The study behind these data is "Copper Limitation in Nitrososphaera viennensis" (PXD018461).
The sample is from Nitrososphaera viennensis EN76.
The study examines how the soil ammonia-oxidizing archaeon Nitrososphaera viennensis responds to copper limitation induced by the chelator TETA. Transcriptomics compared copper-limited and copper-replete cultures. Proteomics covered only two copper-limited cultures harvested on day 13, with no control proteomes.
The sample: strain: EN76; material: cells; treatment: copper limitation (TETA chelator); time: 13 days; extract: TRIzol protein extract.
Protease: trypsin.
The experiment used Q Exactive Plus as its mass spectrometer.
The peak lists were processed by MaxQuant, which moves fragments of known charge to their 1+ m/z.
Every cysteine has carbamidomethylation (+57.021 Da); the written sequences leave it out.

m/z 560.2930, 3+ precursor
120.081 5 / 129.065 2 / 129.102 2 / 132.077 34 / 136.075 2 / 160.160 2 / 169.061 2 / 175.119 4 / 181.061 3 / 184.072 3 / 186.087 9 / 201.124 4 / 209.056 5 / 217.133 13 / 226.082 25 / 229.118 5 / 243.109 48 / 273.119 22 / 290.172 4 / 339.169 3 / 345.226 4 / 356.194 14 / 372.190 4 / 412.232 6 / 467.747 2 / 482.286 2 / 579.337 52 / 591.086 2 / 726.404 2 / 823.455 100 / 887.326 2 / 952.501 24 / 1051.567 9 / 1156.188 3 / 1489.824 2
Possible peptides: {"NQLSGQVEPFPHVAR": 0.99}
Modifications: none | Formula: C74H115N23O22 | Bond coverage: 10 of 14 | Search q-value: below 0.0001 | Neutral mass: 1677.857 Da | Order not shown by the fragments: N1-Q2, S4-Q6, V13-A14
Assigned peaks:
120.081 5 "F immonium" / 129.065 2 "?" / 129.102 2 "?" / 132.077 34 "?" / 136.075 2 "?" / 160.160 2 "?" / 169.061 2 "?" / 175.119 4 "y1" / 181.061 3 "?" / 184.072 3 "?" / 186.087 9 "internal GQ" / 201.124 4 "internal LS" / 209.056 5 "?" / 217.133 13 "?" / 226.082 25 "b2-NH3" / 229.118 5 "internal VE" / 243.109 48 "b2" / 273.119 22 "internal SGQ" / 290.172 4 "y5++" / 339.169 3 "b3-NH3" / 345.226 4 "y3" / 356.194 14 "b3" / 372.190 4 "internal SGQV" / 412.232 6 "y7++" / 467.747 2 "y8-H2O++" / 482.286 2 "y4" / 579.337 52 "y5" / 591.086 2 "?" / 726.404 2 "y6" / 823.455 100 "y7" / 887.326 2 "?" / 952.501 24 "y8" / 1051.567 9 "y9" / 1156.188 3 "?" / 1489.824 2 "?"